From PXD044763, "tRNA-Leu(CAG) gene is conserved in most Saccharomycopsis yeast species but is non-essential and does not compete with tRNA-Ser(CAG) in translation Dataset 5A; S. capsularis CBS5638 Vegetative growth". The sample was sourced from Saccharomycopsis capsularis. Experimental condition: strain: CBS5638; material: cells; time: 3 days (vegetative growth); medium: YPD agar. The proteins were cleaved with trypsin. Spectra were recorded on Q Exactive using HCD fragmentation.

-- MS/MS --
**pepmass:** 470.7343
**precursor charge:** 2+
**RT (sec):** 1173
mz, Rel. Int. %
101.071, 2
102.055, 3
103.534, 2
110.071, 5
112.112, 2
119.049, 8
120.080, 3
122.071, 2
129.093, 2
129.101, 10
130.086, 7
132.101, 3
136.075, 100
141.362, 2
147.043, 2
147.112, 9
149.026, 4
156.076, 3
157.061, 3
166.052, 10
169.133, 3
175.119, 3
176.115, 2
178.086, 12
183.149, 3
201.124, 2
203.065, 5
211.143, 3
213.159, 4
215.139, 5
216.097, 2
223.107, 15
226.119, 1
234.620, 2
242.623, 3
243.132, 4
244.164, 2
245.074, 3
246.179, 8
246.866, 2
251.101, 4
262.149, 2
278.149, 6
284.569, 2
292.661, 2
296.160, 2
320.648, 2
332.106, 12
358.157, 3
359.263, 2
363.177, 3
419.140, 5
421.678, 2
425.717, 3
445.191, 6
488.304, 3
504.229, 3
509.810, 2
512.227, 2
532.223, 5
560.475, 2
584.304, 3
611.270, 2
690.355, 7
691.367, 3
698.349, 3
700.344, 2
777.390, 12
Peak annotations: y1 = 147.112, y2 = 246.179, y3 = 359.263, y4 = 488.304, y6 = 690.355, y7 = 777.390, b2 = 251.101, y1-H2O = 129.101, y1-NH3 = 130.086, a2 = 223.107, SD internal = 203.065, LV internal = 213.159, EL-CO internal = 215.139, EL internal = 243.132, DE internal = 245.074, SDE internal = 332.106, DEL internal = 358.157, SSDE internal = 419.140, SDEL internal = 445.191, imm E = 102.055, imm Y = 136.075
Sequence: YSSDELVK
Chance of being right: 98%
PTMs: none | Elemental formula: C41H65N9O16 | Monoisotopic mass: 939.4549 Da | Matched intensity: 61% | Backbone bonds with an ion: 6 of 7 | Protein match: S-adenosylmethionine synthase (DASC09_001900, A0AAV5QEI2) | Residues: 328-335 | Neutral mass: 939.454 Da | Stretches of unproven order: S3-D4